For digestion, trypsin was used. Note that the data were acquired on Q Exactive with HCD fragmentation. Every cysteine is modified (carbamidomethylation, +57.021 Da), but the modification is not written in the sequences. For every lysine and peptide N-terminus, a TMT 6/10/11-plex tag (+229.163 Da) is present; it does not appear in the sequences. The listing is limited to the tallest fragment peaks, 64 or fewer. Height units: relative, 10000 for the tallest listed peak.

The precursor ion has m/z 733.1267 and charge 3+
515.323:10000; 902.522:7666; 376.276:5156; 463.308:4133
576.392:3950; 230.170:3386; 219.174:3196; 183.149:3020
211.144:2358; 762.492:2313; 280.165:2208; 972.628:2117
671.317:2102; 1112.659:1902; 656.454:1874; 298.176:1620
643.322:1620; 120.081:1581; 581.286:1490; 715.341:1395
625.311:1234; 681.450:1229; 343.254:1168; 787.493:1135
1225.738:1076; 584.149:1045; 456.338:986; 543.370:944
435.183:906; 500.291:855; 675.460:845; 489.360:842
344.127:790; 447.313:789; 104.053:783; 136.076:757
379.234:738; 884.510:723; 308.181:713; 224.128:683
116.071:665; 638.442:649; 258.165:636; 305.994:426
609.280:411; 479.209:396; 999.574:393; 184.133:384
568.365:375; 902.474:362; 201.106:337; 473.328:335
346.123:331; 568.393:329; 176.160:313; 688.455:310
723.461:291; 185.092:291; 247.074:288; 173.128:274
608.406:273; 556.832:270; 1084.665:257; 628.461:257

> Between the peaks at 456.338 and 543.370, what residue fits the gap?
A residue mass of 87.032, that of serine (S), matches the observed gap of 87.032.

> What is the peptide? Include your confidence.
LLSLMDPLLPLSVLSK (confidence 0.99)

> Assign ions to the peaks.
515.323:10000 n/a; 902.522:7666 b6; 376.276:5156 y1; 463.308:4133 y2
576.392:3950 y3; 230.170:3386 cleaved tag; 219.174:3196 n/a; 183.149:3020 internal PL-CO
211.144:2358 internal PL; 762.492:2313 y5; 280.165:2208 internal PLS-H2O; 972.628:2117 y7
671.317:2102 n/a; 1112.659:1902 b8; 656.454:1874 b4; 298.176:1620 internal PLS
643.322:1620 n/a; 120.081:1581 n/a; 581.286:1490 n/a; 715.341:1395 n/a
625.311:1234 n/a; 681.450:1229 n/a; 343.254:1168 b1; 787.493:1135 b5
1225.738:1076 b9; 584.149:1045 n/a; 456.338:986 b2; 543.370:944 b3
435.183:906 n/a; 500.291:855 n/a; 675.460:845 y4; 489.360:842 n/a
344.127:790 internal MDP; 447.313:789 n/a; 104.053:783 M immonium; 136.076:757 n/a
379.234:738 n/a; 884.510:723 b6-H2O; 308.181:713 n/a; 224.128:683 n/a
116.071:665 n/a; 638.442:649 b4-H2O; 258.165:636 n/a; 305.994:426 n/a
609.280:411 n/a; 479.209:396 n/a; 999.574:393 b7; 184.133:384 n/a
568.365:375 n/a; 902.474:362 n/a; 201.106:337 n/a; 473.328:335 n/a
346.123:331 n/a; 568.393:329 n/a; 176.160:313 n/a; 688.455:310 n/a
723.461:291 n/a; 185.092:291 n/a; 247.074:288 internal MD; 173.128:274 n/a
608.406:273 n/a; 556.832:270 n/a; 1084.665:257 a8; 628.461:257 a4